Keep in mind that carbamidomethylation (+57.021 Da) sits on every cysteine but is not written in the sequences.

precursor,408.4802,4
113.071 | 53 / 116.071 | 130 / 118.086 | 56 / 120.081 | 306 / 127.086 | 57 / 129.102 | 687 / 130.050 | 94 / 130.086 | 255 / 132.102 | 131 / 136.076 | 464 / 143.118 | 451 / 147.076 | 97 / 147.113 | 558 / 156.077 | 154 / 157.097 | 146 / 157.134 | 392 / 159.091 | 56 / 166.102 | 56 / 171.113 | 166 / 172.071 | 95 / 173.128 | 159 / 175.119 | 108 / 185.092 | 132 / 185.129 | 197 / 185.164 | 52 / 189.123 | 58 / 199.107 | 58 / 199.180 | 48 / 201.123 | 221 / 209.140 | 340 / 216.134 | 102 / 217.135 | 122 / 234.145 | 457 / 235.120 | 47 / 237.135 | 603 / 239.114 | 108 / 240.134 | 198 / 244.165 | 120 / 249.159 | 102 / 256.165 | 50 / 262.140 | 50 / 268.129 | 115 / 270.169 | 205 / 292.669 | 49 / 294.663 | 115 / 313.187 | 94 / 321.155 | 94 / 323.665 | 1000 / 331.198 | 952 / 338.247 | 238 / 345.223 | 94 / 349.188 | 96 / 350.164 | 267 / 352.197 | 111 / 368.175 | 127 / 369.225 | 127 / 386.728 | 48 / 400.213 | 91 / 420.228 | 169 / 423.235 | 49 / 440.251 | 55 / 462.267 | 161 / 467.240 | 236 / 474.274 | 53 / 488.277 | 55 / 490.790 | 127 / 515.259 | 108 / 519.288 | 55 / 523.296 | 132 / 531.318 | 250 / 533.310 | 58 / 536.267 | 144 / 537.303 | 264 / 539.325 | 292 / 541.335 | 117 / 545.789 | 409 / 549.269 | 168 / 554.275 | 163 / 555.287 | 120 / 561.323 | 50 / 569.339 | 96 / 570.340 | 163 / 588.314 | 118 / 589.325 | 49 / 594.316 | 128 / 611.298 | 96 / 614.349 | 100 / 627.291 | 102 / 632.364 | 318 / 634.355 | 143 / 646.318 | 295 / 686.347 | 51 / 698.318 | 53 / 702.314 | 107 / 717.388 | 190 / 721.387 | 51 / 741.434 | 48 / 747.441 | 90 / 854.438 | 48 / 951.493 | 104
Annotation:
ion	m/z
y1-H2O	129.10
y1-NH3	130.09
y1	147.11
y3-H2O++	157.10
y3++	166.10
a2	209.14
y2-H2O	216.13
y2	234.15
b2	237.14
y3-H2O	313.19
y3	331.20
b3-H2O	350.16
b3	368.18
int PKVD	440.25
b4	467.24
b9++	488.28
y9++	490.79
b5-H2O	536.27
int PPKVD	537.30
y5	541.34
b10++	545.79
b5	554.28
b11++	594.32
y12++	632.36
int PPKVDP	634.36
Peptide call: HVMVSPPKVDPIPSK (0.99)
Modifications: none | Calculated mass: 1629.8912 Da | Source protein: Calponin-homology (CH) domain-containing protein (NEMVEDRAFT_v1g239614, A7RNL3) | Residues: 897-911 | Cleavage: one end was not made by the enzyme | Order not shown by the fragments: H1-V2, P7-V9

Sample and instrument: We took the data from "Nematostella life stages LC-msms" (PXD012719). Species of origin: Nematostella vectensis. enzyme=trypsin. Setup: Q Exactive, HCD.